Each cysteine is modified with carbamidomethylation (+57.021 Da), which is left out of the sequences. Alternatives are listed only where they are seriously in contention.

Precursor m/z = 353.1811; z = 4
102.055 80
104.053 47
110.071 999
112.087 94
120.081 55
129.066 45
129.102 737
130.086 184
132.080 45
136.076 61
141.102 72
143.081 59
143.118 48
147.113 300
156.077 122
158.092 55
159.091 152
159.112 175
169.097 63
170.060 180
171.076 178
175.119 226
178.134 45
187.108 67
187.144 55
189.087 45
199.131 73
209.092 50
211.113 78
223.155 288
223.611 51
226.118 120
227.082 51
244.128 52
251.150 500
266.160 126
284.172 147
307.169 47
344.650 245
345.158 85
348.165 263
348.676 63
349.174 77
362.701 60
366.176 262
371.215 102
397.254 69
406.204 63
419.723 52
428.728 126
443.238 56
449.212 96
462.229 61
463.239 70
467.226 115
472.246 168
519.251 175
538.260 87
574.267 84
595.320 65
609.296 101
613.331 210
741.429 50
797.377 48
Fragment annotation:
147.113	y1
284.172	y2
397.254	y3
199.131	y3++
613.331	y5
307.169	y5++
741.429	y6
371.215	y6++
428.728	y7++
472.246	y8++
251.150	b2
366.176	b3
467.226	b4
797.377	b7
129.102	y1-H2O
130.086	y1-NH3
266.160	y2-H2O
595.320	y5-H2O
362.701	y6-NH3++
419.723	y7-H2O++
463.239	y8-H2O++
348.165	b3-H2O
449.212	b4-H2O
223.155	a2
348.676	precursor-H2O++++
171.076	int(TS-H2O)
189.087	int(TS)
244.128	int(DK)
102.055	E immonium
110.071	H immonium
Peptide candidates:
* HLDTSDKSELHK (99%)
Precursor mass error: +0.5 ppm
Explained intensity: 65%
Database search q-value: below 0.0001
Observed mass: 1408.695 Da
Stretches of unproven order: H1-L2, S8-E9

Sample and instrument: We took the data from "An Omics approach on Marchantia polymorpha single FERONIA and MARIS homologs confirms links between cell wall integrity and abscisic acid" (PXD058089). organism=Marchantia polymorpha. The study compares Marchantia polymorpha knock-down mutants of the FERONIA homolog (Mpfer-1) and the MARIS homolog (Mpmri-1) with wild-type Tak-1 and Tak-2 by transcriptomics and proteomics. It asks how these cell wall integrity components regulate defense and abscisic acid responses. Sample conditions: run type: fraction series; material: thallus with rhizoids; pooled conditions: Tak-1, Tak-2, Mpfer-1, Mpmri-1; extract: strong cation exchange fractionation; fraction: SCX fraction 8. Digestion of the proteins employed trypsin. The peptide ions were fragmented by HCD; the mass spectrometer was Q Exactive Plus.